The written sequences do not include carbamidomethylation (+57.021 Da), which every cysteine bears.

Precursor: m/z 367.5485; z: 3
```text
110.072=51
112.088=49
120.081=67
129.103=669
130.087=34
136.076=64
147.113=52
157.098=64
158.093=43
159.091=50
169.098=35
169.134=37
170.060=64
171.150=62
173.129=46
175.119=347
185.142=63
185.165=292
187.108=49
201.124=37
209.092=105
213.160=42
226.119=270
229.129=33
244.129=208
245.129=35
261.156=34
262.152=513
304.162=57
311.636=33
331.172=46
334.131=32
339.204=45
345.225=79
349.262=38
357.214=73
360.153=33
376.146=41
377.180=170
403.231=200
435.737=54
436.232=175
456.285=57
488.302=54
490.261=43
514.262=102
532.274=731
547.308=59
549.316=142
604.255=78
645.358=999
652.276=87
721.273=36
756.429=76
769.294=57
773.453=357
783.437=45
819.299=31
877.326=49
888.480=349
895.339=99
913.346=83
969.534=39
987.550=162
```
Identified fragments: 175.119 -> y1+; 304.162 -> y2+; 403.231 -> y3+; 532.274 -> y4+; 645.358 -> y5+; 773.453 -> y6+; 888.480 -> y7+; 987.550 -> y8+; 213.160 -> b2+; 456.285 -> b4+; 158.093 -> y1-NH3+; 514.262 -> y4-H2O+; 756.429 -> y6-NH3+; 435.737 -> y7-H2O++; 436.232 -> y7-NH3++; 969.534 -> y8-H2O+; 185.165 -> a2+; 244.129 -> internal-DK; 357.214 -> internal-DKI; 112.088 -> imm R-NH3
Best hit: LVDKIEVER, probability 99%
Elemental formula: C48H85N13O16; Matched intensity: 54%; Bond coverage: 8 of 8; Organism: Trypanosoma brucei; Residues whose order the peaks leave open: none

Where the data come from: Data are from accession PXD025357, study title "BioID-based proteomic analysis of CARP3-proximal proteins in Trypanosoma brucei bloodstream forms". Sample source (organism): Trypanosoma brucei. Sample conditions: material: cells; time: bloodstream form. Proteins were digested with trypsin. Spectra were acquired on Q Exactive. Peaks come from MaxQuant's processed lists, in which most multiply charged fragments are given as 1+.